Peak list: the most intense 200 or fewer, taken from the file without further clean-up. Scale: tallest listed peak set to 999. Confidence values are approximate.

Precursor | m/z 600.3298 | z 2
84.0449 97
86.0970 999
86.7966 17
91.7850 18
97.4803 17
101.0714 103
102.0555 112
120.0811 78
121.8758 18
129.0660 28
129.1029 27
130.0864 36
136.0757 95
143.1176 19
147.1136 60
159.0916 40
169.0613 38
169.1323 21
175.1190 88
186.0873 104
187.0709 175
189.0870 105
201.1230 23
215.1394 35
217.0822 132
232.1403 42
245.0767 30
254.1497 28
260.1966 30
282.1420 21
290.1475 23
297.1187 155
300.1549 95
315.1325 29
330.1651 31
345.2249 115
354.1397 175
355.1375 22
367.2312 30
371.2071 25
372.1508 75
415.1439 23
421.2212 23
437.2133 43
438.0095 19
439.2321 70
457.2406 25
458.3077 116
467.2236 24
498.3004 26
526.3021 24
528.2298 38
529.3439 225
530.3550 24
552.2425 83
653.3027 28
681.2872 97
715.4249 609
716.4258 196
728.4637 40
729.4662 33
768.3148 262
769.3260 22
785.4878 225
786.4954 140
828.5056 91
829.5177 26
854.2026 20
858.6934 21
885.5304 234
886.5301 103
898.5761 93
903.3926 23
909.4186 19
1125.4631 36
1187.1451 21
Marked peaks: 175.12 y1 +R; 232.14 y2 +G; 345.22 y3 +L; 458.31 y4 +L; 529.34 y5 +A; 715.42 y6 +W; 828.51 y7 +I; 885.53 y8 +G; 187.07 b2 +EG; 315.13 b3 +Q; 372.15 b4 +G; 169.06 b2-H2O; 297.12 b3-H2O; 354.14 b4-H2O; 467.22 b5-H2O; 653.30 b6-H2O; 102.06 a1; 186.09 GQ internal; 371.21 IWA internal; 84.04 imm. E-H2O; 86.10 imm. L/I; 101.07 imm. Q; 159.09 imm. W; 716.43 y6 M+1; 886.53 y8 M+1
Assignment: EGQGIWALLGR
Certainty: high, 99%
Modifications: none; Cleavages seen: 9 of 10; From protein: PHD finger protein 14 (PHF14, O94880); Protein positions: 678-688; Protein's organism: Homo sapiens; Precursor neutral mass: 1198.645 Da
Looks chimeric with: EGLLGLQNLLK (2+), giving 147.11 y1; 260.20 y2; 300.15 b3; 728.46 y6; 785.49 y7; 898.58 y8

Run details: The biological material was derived from Homo sapiens. Sample conditions: run type: fraction series; strain: Hep3B; material: cells; health: hepatocellular carcinoma; method: Q Exactive, data-dependent LC-MS/MS; fraction: fraction 16. Acquired with HCD fragmentation.